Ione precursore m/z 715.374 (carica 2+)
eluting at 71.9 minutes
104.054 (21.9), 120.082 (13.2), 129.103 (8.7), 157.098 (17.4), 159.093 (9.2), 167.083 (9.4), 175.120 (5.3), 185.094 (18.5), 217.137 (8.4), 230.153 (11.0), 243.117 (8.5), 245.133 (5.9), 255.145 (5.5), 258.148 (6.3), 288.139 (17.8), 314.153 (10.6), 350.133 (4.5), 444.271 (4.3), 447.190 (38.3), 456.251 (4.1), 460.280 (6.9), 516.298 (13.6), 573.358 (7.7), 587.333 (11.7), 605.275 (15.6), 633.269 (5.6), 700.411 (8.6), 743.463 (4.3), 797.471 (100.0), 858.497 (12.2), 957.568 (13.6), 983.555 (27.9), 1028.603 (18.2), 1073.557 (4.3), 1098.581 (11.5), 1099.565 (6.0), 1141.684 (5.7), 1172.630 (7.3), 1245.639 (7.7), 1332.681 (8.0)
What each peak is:
120.082 → imm F
157.098 → a2
159.093 → imm W
167.083 → b2-18
175.120 → y1
185.094 → b2
255.145 → y2-17
314.153 → b3-18
447.190 → b4
516.298 → y4
587.333 → y5
605.275 → a5
633.269 → b5
700.411 → y6
797.471 → y7
983.555 → y8
1098.581 → y9
1245.639 → y10
1332.681 → y11
Interpretation: PSFDWPIAPFPR (prob. 99%)
Chemical formula: C71H96N16O16
Calculated mass: 1428.7190 Da
Explained intensity: 64%
Species: Homo sapiens
Precursor neutral mass: 1428.733 Da
Specificity: one end was not made by the enzyme

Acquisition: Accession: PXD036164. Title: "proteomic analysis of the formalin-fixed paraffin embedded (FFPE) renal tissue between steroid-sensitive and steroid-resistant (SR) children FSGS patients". Origin (species): Homo sapiens. Conditions of this sample: material: kidney biopsy, formalin-fixed paraffin-embedded; clinical group: focal segmental glomerulosclerosis (children). Enzyme: trypsin. For these measurements the instrument was Q Exactive HF and fragmentation was done by HCD.